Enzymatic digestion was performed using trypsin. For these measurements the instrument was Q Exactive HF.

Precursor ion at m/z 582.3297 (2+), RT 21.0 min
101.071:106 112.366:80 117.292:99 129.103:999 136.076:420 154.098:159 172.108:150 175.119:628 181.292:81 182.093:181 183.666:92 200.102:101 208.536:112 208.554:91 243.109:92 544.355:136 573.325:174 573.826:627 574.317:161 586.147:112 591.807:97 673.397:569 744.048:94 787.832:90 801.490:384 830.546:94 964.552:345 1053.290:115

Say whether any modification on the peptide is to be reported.
No, there is none to report.

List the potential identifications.
QAYKEQIKR
Match probability: 99%

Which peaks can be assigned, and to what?
175.119 is y1 | 544.355 is y4 | 673.397 is y5 | 801.490 is y6 | 964.552 is y7 | 200.102 is b2 | 182.093 is b2-H2O | 101.071 is a1 | 172.108 is a2 | 573.325 is precursor-H2O 2+ | 136.076 is immonium Y

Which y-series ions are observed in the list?
y1, y4, y5, y6 and y7.

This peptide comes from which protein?
DBIRD complex subunit ZNF326 (ZNF326, Q5BKZ1), residues 435 to 443.

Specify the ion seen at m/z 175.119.
The ion y1 gives the peak at m/z 175.119; it corresponds to the last residue (R), charge 1+.

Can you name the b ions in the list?
b2.